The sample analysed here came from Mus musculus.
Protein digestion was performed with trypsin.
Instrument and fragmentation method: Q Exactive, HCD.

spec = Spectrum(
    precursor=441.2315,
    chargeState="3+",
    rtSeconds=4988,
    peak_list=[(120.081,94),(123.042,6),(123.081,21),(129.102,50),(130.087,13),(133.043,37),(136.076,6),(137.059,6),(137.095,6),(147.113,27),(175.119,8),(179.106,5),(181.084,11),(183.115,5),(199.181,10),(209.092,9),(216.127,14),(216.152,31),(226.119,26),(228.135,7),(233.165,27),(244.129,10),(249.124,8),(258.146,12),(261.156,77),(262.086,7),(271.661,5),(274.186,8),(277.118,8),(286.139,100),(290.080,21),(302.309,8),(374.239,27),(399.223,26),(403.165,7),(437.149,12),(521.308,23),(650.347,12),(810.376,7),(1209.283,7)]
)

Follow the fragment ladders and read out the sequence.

Neutral precursor mass: 1320.673 Da, from m/z 441.2315 at charge 3+.

Take water plus a proton (19.018) as the start and read the y series from the C-terminus:
y1 147.113: +128.095 = K
y2 261.156: +114.043 = N
y3 374.239: +113.083 = L/I
y4 521.308: +147.069 = F
y5 650.347: +129.039 = E
y6 810.376: +160.029 = C(+57.02)
What remains between the final y ion and the whole peptide (MH+)? 511.30 = residues not identified by this step

b-ion ladder, read starting at the N-terminus, from a single proton (1.007):
b(n) 286.139: +285.132 = a gap that may be E + R, or V + W (this step gives no order)
b(n) 399.223: +113.084 = L/I

The complement of y 810.376 lies 113.09 from b 399.223: L/I

That gives (285.132 Da)LLC(+57.02)EFLNK; these steps do not settle the rest. Any L could be I.

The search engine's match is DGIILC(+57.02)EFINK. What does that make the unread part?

285.132: DGI, 285.132 by calculation
Whole peptide: calculated 1320.675 Da, measured 1320.673.

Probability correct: 99%
Annotation:
120.081 F immonium
129.102 y_1-H2O
130.087 y_1-NH3
133.043 C(cam) immonium
147.113 y_1
228.135 int IN
244.129 y_2-NH3
249.124 int EF-CO
258.146 a_3
261.156 y_2
262.086 int C(+57.02)E-CO
277.118 int EF
286.139 b_3
290.080 int C(+57.02)E
374.239 y_3
399.223 b_4
403.165 int LC(+57.02)E
437.149 int C(+57.02)EF
521.308 y_4
650.347 y_5
810.376 y_6